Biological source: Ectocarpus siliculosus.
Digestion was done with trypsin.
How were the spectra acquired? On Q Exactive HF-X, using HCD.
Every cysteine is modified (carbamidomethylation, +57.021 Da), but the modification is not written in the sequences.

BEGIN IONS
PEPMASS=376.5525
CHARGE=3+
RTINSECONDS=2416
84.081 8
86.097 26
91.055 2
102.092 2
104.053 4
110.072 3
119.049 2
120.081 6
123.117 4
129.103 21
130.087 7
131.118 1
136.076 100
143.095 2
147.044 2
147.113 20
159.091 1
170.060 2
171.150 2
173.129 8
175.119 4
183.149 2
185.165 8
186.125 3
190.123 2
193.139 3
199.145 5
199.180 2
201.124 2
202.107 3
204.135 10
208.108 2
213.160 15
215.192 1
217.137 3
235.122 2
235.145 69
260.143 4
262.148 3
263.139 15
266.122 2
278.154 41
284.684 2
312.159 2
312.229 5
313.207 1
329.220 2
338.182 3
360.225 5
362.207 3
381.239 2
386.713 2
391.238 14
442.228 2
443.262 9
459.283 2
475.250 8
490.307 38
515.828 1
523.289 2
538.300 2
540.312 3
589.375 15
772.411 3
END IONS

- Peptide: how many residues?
  It contains 11 residues.

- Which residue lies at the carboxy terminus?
  Lysine (K).

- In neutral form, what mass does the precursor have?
  First m/z − 1.00728, then × 3: 1126.636 Da.

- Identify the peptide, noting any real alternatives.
  SLKNPLDGVGK, probability 0.99

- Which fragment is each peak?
  86.097 imm L/I | 129.103 y1-H2O+ | 147.113 y1+ | 204.135 y2+ | 443.262 b4+ | 475.250 y5+ | 84.081 imm K-NH3 | 173.129 a2+ | 130.087 y1-NH3+ | 360.225 y4+ | 186.125 y2-H2O+ | 540.312 b5+ | 262.148 b5-NH3++ | 523.289 b5-NH3+ | 329.220 b3+ | 201.124 b2+

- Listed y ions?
  y1, y2, y4 and y5.

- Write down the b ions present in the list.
  b2, b3, b4 and b5.

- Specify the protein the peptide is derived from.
  Uncharacterized protein (Esi_0075_0022, D7G6H7), residues 153 to 163.